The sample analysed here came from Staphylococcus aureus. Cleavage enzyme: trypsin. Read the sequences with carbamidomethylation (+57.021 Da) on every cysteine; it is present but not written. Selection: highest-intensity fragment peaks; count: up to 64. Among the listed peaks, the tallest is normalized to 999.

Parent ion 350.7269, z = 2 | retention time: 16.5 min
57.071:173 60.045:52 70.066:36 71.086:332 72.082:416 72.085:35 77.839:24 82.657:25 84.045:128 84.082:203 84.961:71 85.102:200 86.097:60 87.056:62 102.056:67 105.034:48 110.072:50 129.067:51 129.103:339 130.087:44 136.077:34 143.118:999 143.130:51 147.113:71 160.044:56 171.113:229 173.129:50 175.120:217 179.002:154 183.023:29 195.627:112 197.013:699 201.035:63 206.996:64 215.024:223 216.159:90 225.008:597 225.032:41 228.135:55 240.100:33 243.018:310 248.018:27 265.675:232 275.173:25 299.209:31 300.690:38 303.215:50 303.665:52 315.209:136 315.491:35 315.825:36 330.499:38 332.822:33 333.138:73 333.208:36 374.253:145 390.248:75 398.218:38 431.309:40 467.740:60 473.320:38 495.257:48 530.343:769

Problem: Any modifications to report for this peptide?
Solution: The answer is no.

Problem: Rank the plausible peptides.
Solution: AVGVAKR (0.99)

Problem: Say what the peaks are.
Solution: V immonium at 72.082, K-NH3 immonium at 84.082, a2 at 143.118, b2 at 171.113, y1 at 175.120, b3 at 228.135, y5(2+) at 265.675, internal-VAK at 299.209, y2 at 303.215, y6(2+) at 315.209, y3 at 374.253, y4 at 473.320, y5 at 530.343

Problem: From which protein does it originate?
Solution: Putative universal stress protein SAV1710 (SAV1710, Q99TF3), residues 24 to 30.